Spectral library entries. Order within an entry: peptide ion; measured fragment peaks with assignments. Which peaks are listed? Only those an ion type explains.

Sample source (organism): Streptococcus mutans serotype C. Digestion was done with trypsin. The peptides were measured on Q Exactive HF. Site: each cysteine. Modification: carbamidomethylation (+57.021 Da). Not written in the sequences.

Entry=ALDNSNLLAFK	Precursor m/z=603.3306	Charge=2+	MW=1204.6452
84.081 = 91 = imm(K-NH3), 86.097 = 871 = imm(L/I),
87.056 = 27 = imm(N), 88.040 = 28 = imm(D),
120.081 = 90 = imm(F), 129.102 = 99 = y1-H2O,
130.086 = 73 = y1-NH3, 147.113 = 159 = y1,
157.133 = 999 = a2, 185.128 = 290 = b2,
201.123 = 31 = LD-CO internal, 202.082 = 58 = NS internal,
228.135 = 25 = NL internal, 229.118 = 66 = LD internal,
230.077 = 46 = DN internal, 294.181 = 169 = y2,
300.155 = 73 = b3, 315.166 = 36 = SNL internal,
316.126 = 20 = NSN internal, 341.219 = 19 = NLL internal,
365.218 = 240 = y3, 429.208 = 33 = NSNL internal,
431.153 = 26 = DNSN internal, 478.302 = 148 = y4,
591.385 = 65 = y5, 705.429 = 82 = y6,
711.331 = 74 = b7-NH3, 728.358 = 42 = b7,
792.460 = 118 = y7, 889.476 = 30 = y8-NH3,
906.503 = 162 = y8, 1003.519 = 26 = y9-H2O,
1004.504 = 114 = y9-NH3, 1021.530 = 377 = y9
P(correct): 0.99

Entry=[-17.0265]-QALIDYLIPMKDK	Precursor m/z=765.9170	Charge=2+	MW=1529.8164
129.102 = 263 = y1-H2O, 130.086 = 36 = y1-NH3,
136.076 = 140 = imm(Y), 147.113 = 71 = y1,
157.134 = 100 = AL-CO internal, 185.129 = 65 = AL internal,
201.106 = 21 = PM-CO internal, 201.124 = 27 = ID-CO internal,
229.098 = 33 = PM internal, 229.121 = 28 = ID internal,
244.130 = 29 = y2-H2O, 262.139 = 86 = y2,
268.167 = 36 = a3, 277.155 = 24 = YL internal,
279.097 = 34 = DY internal, 296.161 = 121 = b3,
342.203 = 137 = LID internal, 357.194 = 123 = PMK internal,
372.227 = 31 = y3-H2O, 381.248 = 155 = a4,
390.234 = 113 = y3, 392.182 = 85 = IDY internal,
409.244 = 193 = b4, 472.223 = 81 = PMKD internal,
505.264 = 19 = LIDY internal, 521.277 = 33 = y4,
524.270 = 380 = b5, 618.327 = 999 = y5,
687.335 = 148 = b6, 731.417 = 274 = y6,
800.419 = 27 = b7, 844.497 = 119 = y7,
1007.561 = 157 = y8, 1122.585 = 248 = y9
P(correct): 0.99

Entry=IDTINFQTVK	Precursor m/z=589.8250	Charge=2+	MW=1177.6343
84.045 = 27 = imm(Q-NH3), 84.081 = 39 = imm(K-NH3),
86.097 = 999 = imm(L/I), 101.071 = 41 = imm(Q),
129.103 = 45 = y1-H2O, 130.086 = 56 = y1-NH3,
147.113 = 121 = y1, 187.144 = 257 = TI-CO internal,
197.128 = 27 = TI-H2O internal, 201.123 = 248 = a2,
215.139 = 49 = TI internal, 217.081 = 58 = DT internal,
228.135 = 32 = IN internal, 229.118 = 391 = b2,
234.123 = 36 = NF-CO internal, 246.181 = 47 = y2,
262.119 = 43 = NF internal, 276.134 = 35 = FQ internal,
311.171 = 38 = TIN-H2O internal, 312.155 = 179 = b3-H2O,
329.181 = 49 = TIN internal, 330.165 = 173 = b3,
347.229 = 158 = y3, 359.171 = 30 = FQT-H2O internal,
377.182 = 24 = FQT internal, 390.177 = 63 = NFQ internal,
444.210 = 31 = DTIN internal, 457.278 = 47 = y4-H2O,
458.258 = 62 = y4-NH3, 475.288 = 104 = y4,
491.226 = 63 = NFQT internal, 622.356 = 160 = y5,
718.389 = 21 = y6-H2O, 719.374 = 59 = y6-NH3,
736.399 = 535 = y6, 849.482 = 153 = y7,
932.517 = 22 = y8-H2O, 950.530 = 244 = y8,
1047.547 = 75 = y9-H2O, 1065.556 = 214 = y9
P(correct): 0.99

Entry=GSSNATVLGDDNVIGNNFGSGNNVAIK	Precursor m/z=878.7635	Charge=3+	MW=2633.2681
202.081 = 52 = SN internal, 260.198 = 157 = y2,
329.145 = 51 = DNV internal, 331.234 = 341 = y3,
402.126 = 66 = GDDN internal, 417.173 = 159 = b5,
430.299 = 50 = y4, 500.216 = 54 = b6-H2O,
501.191 = 273 = b6-NH3, 544.345 = 70 = y5,
599.280 = 305 = b7-H2O, 600.271 = 213 = b7-NH3,
617.289 = 69 = b7, 712.361 = 77 = b8-H2O,
713.351 = 175 = b8-NH3, 715.415 = 270 = y7,
730.370 = 141 = b8, 802.441 = 229 = y8,
842.434 = 61 = y9-NH3, 859.463 = 999 = y9,
1006.531 = 380 = y10, 1120.570 = 161 = y11,
1131.483 = 53 = b12, 1213.542 = 53 = b13-NH3,
1230.544 = 143 = b13, 1234.613 = 72 = y12,
1274.604 = 291 = y13-NH3, 1291.632 = 533 = y13,
1387.677 = 137 = y14-NH3, 1404.715 = 254 = y14
P(correct): 0.99